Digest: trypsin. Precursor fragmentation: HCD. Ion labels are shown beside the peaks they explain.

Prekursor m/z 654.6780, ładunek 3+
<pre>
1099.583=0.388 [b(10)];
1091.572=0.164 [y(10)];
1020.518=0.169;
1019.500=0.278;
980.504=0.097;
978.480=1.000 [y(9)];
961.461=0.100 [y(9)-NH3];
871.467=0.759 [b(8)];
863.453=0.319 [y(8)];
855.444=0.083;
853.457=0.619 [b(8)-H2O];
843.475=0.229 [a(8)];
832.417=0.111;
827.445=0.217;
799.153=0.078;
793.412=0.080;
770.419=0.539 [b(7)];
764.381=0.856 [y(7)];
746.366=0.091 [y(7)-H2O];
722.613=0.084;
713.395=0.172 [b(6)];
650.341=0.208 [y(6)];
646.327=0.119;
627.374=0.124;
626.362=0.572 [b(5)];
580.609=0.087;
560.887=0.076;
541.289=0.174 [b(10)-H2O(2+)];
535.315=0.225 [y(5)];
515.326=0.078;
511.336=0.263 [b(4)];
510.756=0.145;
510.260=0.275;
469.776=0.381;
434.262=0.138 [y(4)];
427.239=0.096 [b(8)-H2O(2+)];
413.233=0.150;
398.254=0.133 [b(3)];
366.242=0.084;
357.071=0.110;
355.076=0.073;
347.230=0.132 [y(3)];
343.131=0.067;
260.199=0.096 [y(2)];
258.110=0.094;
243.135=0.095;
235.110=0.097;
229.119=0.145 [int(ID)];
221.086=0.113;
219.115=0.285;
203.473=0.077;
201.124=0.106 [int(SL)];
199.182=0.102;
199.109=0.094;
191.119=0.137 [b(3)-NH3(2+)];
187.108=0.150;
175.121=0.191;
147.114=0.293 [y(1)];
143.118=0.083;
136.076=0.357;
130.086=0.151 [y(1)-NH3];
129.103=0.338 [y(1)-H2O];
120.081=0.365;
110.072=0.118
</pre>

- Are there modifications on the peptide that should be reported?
  Negative.

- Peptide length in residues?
  Residues: 18.

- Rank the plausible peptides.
  RQLIDSGTIDVNDTSSLK
Match confidence: 0.99